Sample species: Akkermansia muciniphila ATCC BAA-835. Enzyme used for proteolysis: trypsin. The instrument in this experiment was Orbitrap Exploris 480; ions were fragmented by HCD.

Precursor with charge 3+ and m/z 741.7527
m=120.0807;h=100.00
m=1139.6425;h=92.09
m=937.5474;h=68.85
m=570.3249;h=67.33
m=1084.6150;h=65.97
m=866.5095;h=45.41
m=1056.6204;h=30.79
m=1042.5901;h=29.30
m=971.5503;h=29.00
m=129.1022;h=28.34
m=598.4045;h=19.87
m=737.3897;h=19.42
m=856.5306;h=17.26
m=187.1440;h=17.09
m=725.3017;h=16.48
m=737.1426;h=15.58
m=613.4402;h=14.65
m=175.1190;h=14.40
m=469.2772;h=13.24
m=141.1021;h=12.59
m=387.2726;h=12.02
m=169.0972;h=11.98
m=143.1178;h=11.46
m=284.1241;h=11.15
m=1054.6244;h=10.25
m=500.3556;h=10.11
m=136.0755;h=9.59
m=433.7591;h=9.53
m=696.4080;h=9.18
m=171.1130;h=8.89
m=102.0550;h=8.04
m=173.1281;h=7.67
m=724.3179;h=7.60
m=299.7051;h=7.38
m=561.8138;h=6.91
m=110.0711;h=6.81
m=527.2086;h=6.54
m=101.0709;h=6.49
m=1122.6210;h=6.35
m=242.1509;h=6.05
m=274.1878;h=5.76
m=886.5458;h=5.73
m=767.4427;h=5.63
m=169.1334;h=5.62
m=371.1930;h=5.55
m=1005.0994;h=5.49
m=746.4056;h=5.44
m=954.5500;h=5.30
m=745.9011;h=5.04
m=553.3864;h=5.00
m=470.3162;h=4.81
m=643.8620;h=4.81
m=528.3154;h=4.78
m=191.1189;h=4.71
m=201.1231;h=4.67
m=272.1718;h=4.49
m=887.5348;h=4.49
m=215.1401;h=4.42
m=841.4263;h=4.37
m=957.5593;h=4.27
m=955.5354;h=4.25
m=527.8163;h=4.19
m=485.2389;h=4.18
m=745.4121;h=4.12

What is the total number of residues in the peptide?
Residues: 20.

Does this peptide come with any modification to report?
No, there is none to report.

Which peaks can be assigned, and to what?
102.0550	E immonium
120.0807	F immonium
141.1021	int(PA-CO)
143.1178	a2
169.0972	int(PA)
171.1130	b2
175.1190	y1
274.1878	y2
284.1241	int(PAD)
387.2726	y3
433.7591	b8²⁺
469.2772	b9²⁺
500.3556	y4
527.2086	int(PADNE)
553.3864	b5
561.8138	y10-NH3²⁺
570.3249	y10²⁺
613.4402	y5
643.8620	y11²⁺
856.5306	y7
866.5095	b8
937.5474	b9
971.5503	y8
1042.5901	y9
1056.6204	a10
1084.6150	b10
1122.6210	y10-NH3
1139.6425	y10

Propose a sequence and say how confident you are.
AVLRLPTDAFPADNELLLVR 99%